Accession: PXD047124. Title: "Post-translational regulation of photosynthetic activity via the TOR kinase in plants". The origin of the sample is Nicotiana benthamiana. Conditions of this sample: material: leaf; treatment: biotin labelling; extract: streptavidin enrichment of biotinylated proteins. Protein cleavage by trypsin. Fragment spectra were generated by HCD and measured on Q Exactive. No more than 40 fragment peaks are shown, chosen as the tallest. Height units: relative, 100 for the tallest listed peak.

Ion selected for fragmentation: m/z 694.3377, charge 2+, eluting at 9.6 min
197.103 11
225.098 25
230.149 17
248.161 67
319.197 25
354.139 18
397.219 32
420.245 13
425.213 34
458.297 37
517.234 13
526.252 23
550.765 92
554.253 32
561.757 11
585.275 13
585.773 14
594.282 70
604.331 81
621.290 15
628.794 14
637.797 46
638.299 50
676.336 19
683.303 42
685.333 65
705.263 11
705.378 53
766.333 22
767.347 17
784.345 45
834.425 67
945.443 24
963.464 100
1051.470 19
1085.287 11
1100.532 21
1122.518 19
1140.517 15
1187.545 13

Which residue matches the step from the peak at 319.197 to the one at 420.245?
The two peaks differ by 101.048; this matches threonine (T), residue mass 101.048.

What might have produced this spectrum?
LSSHEETPSTATK [near certain, 99%]

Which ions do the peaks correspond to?
- 248.161: y2
- 319.197: y3
- 420.245: y4
- 604.331: y6
- 705.378: y7
- 834.425: y8
- 963.464: y9
- 1100.532: y10
- 550.765: y10++
- 1187.545: y11
- 594.282: y11++
- 637.797: y12++
- 425.213: b4
- 554.253: b5
- 683.303: b6
- 784.345: b7
- 1140.517: b11
- 621.290: b12++
- 230.149: y2-H2O
- 945.443: y9-H2O
- 585.275: y11-H2O++
- 585.773: y11-NH3++
- 628.794: y12-H2O++
- 766.333: b7-H2O
- 1051.470: b10-H2O
- 1122.518: b11-H2O
- 561.757: b11-H2O++
- 397.219: a4
- 685.333: p-H2O++
- 197.103: internal SH-CO
- 225.098: internal SH
- 354.139: internal SHE
- 638.299: y12++ iso1

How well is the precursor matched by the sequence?
The mass error is -1.3 ppm, as the calculated m/z is 694.3386.

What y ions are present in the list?
y2, y3, y4, y6, y7, y8, y9, y10, y11 and y12.

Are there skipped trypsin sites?
The peptide contains none.